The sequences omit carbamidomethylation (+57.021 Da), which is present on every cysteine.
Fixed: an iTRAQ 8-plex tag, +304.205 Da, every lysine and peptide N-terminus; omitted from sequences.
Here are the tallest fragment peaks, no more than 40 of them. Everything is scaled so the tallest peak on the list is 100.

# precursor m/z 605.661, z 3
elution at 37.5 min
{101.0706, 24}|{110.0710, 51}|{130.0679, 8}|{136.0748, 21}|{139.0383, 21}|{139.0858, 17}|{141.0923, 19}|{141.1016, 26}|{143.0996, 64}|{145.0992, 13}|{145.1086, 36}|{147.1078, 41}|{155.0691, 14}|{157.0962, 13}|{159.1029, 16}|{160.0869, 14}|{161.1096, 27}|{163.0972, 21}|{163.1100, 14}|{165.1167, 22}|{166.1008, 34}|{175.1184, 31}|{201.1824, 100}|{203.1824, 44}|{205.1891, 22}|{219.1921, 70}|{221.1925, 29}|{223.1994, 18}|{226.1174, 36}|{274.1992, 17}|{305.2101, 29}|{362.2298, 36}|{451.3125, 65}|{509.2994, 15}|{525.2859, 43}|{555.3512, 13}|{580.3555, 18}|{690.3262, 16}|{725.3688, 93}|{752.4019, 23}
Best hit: GFTDIPQGDEK
ID confidence: 0.99
Close rivals: none in contention
Modified residues: only the fixed ones
Explained intensity: 25%
Stretches of unproven order: T3-D4, I5-Q7, G8-D9
Labelled peaks:
{101.0706, 24} "imm Q"|{110.0710, 51} "unknown"|{130.0679, 8} "unknown"|{136.0748, 21} "unknown"|{139.0383, 21} "unknown"|{139.0858, 17} "unknown"|{141.0923, 19} "unknown"|{141.1016, 26} "unknown"|{143.0996, 64} "unknown"|{145.0992, 13} "unknown"|{145.1086, 36} "unknown"|{147.1078, 41} "unknown"|{155.0691, 14} "unknown"|{157.0962, 13} "unknown"|{159.1029, 16} "unknown"|{160.0869, 14} "unknown"|{161.1096, 27} "unknown"|{163.0972, 21} "unknown"|{163.1100, 14} "unknown"|{165.1167, 22} "unknown"|{166.1008, 34} "unknown"|{175.1184, 31} "unknown"|{201.1824, 100} "unknown"|{203.1824, 44} "unknown"|{205.1891, 22} "unknown"|{219.1921, 70} "unknown"|{221.1925, 29} "unknown"|{223.1994, 18} "unknown"|{226.1174, 36} "unknown"|{274.1992, 17} "unknown"|{305.2101, 29} "cleaved tag"|{362.2298, 36} "b1"|{451.3125, 65} "y1"|{509.2994, 15} "b2"|{525.2859, 43} "unknown"|{555.3512, 13} "unknown"|{580.3555, 18} "y2"|{690.3262, 16} "unknown"|{725.3688, 93} "b4"|{752.4019, 23} "y4"

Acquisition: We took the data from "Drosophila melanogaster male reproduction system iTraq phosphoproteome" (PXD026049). Sample origin: Drosophila melanogaster. Conditions of this sample: material: male reproductive system (testis, accessory gland, ejaculatory duct, ejaculatory bulb); extract: TiO2 phosphopeptide enrichment; mixed conditions: Wolbachia wMel-infected and uninfected males, 3 replicates each. Digest: trypsin. The mass spectrometer used was Q Exactive HF, with HCD as the fragmentation method.